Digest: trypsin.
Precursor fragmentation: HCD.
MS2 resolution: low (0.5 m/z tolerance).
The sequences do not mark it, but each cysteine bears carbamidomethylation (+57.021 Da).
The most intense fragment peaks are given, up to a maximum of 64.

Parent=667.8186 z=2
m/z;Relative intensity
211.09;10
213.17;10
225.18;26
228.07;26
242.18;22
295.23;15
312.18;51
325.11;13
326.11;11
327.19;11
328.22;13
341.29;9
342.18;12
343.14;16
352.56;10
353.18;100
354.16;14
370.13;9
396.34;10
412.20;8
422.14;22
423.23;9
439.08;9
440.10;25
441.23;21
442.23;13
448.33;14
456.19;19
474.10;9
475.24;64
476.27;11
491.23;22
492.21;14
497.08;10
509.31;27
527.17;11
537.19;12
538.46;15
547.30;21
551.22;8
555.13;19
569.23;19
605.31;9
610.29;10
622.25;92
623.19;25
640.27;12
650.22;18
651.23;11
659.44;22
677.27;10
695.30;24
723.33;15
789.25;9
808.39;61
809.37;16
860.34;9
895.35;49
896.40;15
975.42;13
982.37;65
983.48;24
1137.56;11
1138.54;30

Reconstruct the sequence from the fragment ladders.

Precursor m/z 667.8186 at 2+ works out to 1333.623 Da neutral mass.

y series, read from the C-terminus, beginning at water plus a proton (19.018):
y2 312.18: +293.16 = possibly H + R (order not shown)
y3 475.24: +163.06 = Y
y4 622.25: +147.01 = F
y5 808.39: +186.14 = W
y6 895.35: +86.96 = S
y7 982.37: +87.02 = S
Last y ion to MH+: 352.26 = unidentified residues

b ladder from the N-terminus, baseline proton = 1.007:
b2 225.18: +224.17 = possibly H + S (order not shown)
b3 353.18: +128.00 = K/Q
b4 440.10: +86.92 = S
b5 527.17: +87.07 = S
b7 860.34: +333.17 = possibly F + W, or M(+15.99) + W (order not shown)
From the final b ion to the full peptide (MH+, water subtracted): 456.28 = unidentified residues

These singly charged ions give only part of the sequence: {224.17}(K/Q)SSWFY{293.16}.

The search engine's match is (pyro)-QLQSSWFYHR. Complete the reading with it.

(pyro)-QL weighs 224.116, for the gap of 224.17.
HR weighs 293.160, for the gap of 293.16.
Its calculated mass is 1333.620 Da, and the precursor gives 1333.623.

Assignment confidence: firm, 99%
Peak assignments: 225.18 b2, 295.23 y2-NH3, 312.18 y2, 325.11 a3, 353.18 b3, 354.16 b3 isotope, 412.20 a4, 422.14 b4-H2O, 440.10 b4, 448.33 y6²⁺, 475.24 y3, 476.27 y3 isotope, 509.31 b5-H2O, 527.17 b5, 605.31 y4-NH3, 622.25 y4, 623.19 y4 isotope, 695.30 b6-H2O, 808.39 y5, 809.37 y5 isotope, 860.34 b7, 895.35 y6, 896.40 y6 isotope, 982.37 y7, 983.48 y7 isotope